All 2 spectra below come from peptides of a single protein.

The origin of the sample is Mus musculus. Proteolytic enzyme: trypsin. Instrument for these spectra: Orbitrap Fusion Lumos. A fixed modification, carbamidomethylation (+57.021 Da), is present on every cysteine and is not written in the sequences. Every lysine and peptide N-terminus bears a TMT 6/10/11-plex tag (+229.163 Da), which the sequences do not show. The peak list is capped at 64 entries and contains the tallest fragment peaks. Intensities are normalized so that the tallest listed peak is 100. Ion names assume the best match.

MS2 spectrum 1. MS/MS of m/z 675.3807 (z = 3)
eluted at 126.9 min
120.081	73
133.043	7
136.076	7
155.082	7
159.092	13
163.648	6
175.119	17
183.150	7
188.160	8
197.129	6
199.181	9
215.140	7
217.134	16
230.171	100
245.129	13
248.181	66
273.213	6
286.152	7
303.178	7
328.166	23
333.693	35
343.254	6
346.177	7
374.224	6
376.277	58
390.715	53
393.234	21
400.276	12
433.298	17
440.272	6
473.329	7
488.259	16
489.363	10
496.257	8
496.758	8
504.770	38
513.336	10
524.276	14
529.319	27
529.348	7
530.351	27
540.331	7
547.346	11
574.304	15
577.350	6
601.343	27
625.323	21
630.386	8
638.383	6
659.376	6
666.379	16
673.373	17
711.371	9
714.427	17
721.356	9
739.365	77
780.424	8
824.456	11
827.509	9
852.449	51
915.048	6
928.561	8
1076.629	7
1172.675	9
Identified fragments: {"175.119": "y1", "303.178": "y2", "488.259": "y4", "601.343": "y5", "714.427": "y6", "827.509": "y7", "928.561": "y8", "1172.675": "y10", "393.234": "b1", "524.276": "b2", "625.323": "b3", "739.365": "b4", "852.449": "b5", "286.152": "y2-NH3", "721.356": "b4-H2O", "711.371": "a4", "824.456": "a5", "328.166": "int(PFT-H2O)", "346.177": "int(PFT)", "120.081": "Imm-F", "136.076": "Imm-Y", "230.171": "intact tag"}
Top candidate: YMTNLPFTLILANQR (confidence 0.99)

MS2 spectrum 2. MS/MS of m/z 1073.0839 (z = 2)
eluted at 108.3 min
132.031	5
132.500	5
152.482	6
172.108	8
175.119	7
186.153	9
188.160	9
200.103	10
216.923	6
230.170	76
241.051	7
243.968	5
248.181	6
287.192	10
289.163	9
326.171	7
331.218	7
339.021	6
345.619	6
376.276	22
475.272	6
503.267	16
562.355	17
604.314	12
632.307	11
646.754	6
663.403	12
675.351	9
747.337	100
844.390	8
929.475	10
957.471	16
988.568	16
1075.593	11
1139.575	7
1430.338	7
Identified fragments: {"376.276": "y1", "562.355": "y2", "663.403": "y3", "988.568": "y6", "1075.593": "y7", "287.192": "b1", "503.267": "b3", "632.307": "b4", "747.337": "b5", "844.390": "b6", "957.471": "b7", "1139.575": "b9-H2O", "475.272": "a3", "604.314": "a4", "929.475": "a7", "326.171": "int(DPL)", "230.170": "intact tag"}
Top candidate: GSEEDPLLSPVETWK (confidence 0.99)

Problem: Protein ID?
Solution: Rho GTPase-activating protein 5 (Arhgap5, P97393).